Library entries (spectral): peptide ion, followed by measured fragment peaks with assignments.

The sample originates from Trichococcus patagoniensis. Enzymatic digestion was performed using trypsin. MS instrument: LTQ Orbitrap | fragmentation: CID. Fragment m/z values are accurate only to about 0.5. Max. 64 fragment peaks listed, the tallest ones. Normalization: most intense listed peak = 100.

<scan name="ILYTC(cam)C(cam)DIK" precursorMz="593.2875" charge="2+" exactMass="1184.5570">
<x>199.0 226.0 226.9 260.4 344.8 389.7 471.3 472.4 477.0 478.8 480.2 481.2 491.1 503.2 504.1 522.7 528.6 529.9 535.1 536.6 548.3 549.3 552.5 563.7 565.0 566.2 571.1 575.0 575.9 582.2 584.1 585.0 633.0 665.1 667.5 679.6 683.5 685.2 689.9 695.1 696.5 729.1 789.1 796.1 797.3 800.3 810.8 813.7 815.0 821.2 910.3 922.6 926.0 940.9 941.5 958.7 959.3 960.3 971.2 972.1 1010.8 1038.8 1039.4 1072.2</x>
<RelativeIntensity>8 4 8 2 5 10 7 2 2 1 30 3 6 2 2 2 2 2 4 7 2 3 2 1 3 2 4 6 5 4 33 4 2 7 3 3 2 4 4 8 1 1 2 35 2 2 2 2 3 2 2 3 15 4 4 18 100 3 1 2 2 6 4 6</RelativeIntensity>
<annotation>"a2" "" "b2" "" "" "" "" "" "" "" "y7^2" "" "b4" "" "" "" "" "" "y4" "y8^2" "" "" "" "" "" "" "" "" "" "" "parent-18^2" "" "" "" "" "" "" "" "" "y5" "" "" "" "y6" "" "" "" "" "" "" "" "" "b7" "" "" "" "y7" "y7 13C" "" "" "" "" "b8" "y8"</annotation>
</scan>
Conf.: 99%